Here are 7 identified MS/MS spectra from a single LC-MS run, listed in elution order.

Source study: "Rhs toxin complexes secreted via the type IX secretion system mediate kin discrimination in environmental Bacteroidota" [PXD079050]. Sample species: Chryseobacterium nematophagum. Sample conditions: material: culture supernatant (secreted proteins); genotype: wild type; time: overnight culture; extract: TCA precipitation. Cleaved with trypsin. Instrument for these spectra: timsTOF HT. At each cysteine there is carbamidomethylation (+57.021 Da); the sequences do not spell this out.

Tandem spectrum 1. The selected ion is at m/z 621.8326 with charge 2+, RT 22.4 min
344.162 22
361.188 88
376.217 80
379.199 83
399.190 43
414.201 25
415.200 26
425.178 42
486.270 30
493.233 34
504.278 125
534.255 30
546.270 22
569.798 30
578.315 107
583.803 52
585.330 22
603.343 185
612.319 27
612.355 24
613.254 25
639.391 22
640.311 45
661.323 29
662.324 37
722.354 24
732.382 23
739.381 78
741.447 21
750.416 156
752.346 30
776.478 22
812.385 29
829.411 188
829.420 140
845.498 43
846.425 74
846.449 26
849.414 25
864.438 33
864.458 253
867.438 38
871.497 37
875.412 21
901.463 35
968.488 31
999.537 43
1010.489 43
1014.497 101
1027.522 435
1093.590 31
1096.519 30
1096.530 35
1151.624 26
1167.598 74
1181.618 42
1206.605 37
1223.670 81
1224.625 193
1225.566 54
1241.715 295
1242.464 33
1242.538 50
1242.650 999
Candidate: SKYNFVQTQK, 0.99
Peak labels: b3-H2O 361.19 | y3 376.22 | b3 379.20 | y4-H2O 486.27 | y4 504.28 | y9-NH3(2+) 569.80 | y9(2+) 578.32 | y5-H2O 585.33 | y5 603.34 | a5 612.32 | b5 640.31 | b6-NH3 722.35 | b6 739.38 | y6 750.42 | y7-H2O 846.45 | b7-H2O 849.41 | y7 864.46 | b7 867.44 | b8 968.49 | y8-NH3 1010.49 | y8 1027.52 | b9 1096.53 | prec 1242.65

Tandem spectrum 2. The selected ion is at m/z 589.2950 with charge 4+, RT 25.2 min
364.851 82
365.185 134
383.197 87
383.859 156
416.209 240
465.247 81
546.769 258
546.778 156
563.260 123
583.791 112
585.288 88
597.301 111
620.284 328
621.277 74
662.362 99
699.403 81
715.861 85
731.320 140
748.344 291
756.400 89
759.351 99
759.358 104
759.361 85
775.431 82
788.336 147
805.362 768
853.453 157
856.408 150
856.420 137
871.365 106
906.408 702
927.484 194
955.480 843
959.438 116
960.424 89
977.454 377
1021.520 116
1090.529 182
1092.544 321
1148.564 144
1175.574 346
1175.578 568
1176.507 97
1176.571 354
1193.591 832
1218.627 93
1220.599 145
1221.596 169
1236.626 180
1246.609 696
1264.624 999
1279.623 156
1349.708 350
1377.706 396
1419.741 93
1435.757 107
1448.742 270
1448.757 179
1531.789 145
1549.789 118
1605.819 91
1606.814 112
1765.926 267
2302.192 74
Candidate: RREGMEPVHTAIATGQGCEVR, 0.99
Peak labels: b9(3+) 364.85 | b9(2+) 546.77 | y4 563.26 | b10(2+) 597.30 | y5 620.28 | b13-H2O(2+) 715.86 | y6-NH3 731.32 | y6 748.34 | b6 759.36 | y7-NH3 788.34 | y7 805.36 | b7 856.41 | y8 906.41 | a8 927.48 | b8 955.48 | y9-H2O 959.44 | y9-NH3 960.42 | y9 977.45 | y10 1090.53 | b9 1092.54 | b10-H2O 1175.57 | b10-NH3 1176.57 | b10 1193.59 | a11 1236.63 | b11-H2O 1246.61 | b11 1264.62 | a12 1349.71 | b12 1377.71 | b13 1448.74 | b14-H2O 1531.79 | b14 1549.79 | b15 1606.81

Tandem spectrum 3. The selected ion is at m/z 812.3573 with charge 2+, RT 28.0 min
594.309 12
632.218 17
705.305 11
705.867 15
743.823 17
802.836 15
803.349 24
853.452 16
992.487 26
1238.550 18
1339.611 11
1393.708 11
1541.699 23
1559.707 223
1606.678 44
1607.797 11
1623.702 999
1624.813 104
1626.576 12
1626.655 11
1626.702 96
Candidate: HM(ox)TMDGNNLGFTGGR, 0.90
Peak labels: y6 594.31 | b5 632.22 | y14(2+) 743.82 | prec-H2O(2+) 803.35 | y10 992.49 | y12 1238.55 | y13 1339.61 | prec 1623.70

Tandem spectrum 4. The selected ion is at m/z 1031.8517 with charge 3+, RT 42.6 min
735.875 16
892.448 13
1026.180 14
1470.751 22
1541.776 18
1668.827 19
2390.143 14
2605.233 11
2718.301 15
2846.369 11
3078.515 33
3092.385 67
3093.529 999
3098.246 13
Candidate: HTHKVDGNPEEILAQNSYNELSQLQTK, 0.90
Peak labels: b13(2+) 735.88 | b16(2+) 892.45 | prec-NH3(3+) 1026.18 | b13 1470.75 | b14 1541.78 | b21 2390.14 | b23 2605.23 | b24 2718.30 | b25 2846.37 | prec 3093.53

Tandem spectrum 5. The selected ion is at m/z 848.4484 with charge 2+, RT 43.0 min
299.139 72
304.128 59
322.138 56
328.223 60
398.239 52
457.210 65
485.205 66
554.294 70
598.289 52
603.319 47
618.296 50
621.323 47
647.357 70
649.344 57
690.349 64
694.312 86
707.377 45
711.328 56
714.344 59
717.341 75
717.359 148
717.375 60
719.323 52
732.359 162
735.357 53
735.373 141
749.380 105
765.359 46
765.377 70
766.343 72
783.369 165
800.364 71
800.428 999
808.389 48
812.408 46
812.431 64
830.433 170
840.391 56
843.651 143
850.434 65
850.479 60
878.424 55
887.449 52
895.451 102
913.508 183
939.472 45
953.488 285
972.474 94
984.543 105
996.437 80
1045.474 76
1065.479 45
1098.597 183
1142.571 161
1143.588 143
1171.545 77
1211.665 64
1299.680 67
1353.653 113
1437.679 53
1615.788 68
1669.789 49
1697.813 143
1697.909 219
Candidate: ASYYINAIPQTADIR, 0.90
Peak labels: b3-H2O 304.13 | b3 322.14 | a4 457.21 | b4 485.21 | b5 598.29 | b6-H2O 694.31 | b7-H2O 765.36 | b7-NH3 766.34 | b7 783.37 | y7 800.43 | y8 913.51 | y9 984.54 | y10 1098.60 | y11 1211.67

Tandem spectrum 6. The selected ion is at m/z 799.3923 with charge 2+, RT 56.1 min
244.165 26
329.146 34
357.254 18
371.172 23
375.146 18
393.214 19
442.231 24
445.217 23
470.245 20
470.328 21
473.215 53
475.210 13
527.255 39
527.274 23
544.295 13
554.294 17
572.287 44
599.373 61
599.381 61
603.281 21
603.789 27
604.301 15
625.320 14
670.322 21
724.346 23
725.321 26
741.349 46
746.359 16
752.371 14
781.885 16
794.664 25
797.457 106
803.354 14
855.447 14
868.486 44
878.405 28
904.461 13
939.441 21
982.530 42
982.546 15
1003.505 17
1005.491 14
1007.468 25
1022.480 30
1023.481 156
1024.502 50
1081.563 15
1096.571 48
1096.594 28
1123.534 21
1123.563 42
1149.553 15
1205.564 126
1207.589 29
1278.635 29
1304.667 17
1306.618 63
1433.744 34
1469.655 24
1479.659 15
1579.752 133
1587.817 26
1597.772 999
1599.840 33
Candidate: KYTPTEFFDFFR, 0.90
Peak labels: b3 393.21 | y9(2+) 603.28 | y6 878.41 | y7 1007.47 | y9 1205.56 | y10 1306.62 | y11 1469.66 | prec 1597.77

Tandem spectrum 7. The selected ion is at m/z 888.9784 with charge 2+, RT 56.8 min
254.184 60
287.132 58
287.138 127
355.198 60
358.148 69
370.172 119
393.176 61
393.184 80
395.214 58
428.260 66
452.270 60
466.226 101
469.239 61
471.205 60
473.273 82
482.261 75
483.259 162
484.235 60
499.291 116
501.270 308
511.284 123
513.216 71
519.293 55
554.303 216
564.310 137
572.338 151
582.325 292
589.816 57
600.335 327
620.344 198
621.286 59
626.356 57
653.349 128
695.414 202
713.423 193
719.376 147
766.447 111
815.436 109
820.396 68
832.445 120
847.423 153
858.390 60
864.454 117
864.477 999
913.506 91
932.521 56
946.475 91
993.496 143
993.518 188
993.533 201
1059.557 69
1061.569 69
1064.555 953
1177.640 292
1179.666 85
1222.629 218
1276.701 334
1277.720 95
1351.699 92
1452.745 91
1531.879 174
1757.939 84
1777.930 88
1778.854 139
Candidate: TISQAVIAEPFLQGFR, 0.90
Peak labels: int SQA 287.14 | a5 473.27 | b5-H2O 483.26 | b5-NH3 484.24 | b5 501.27 | a6 572.34 | b6-H2O 582.33 | b6 600.34 | y5 620.34 | b7-H2O 695.41 | b7 713.42 | b8-H2O 766.45 | y7 864.48 | b9 913.51 | y8 993.52 | y9 1064.56 | y10 1177.64 | y11 1276.70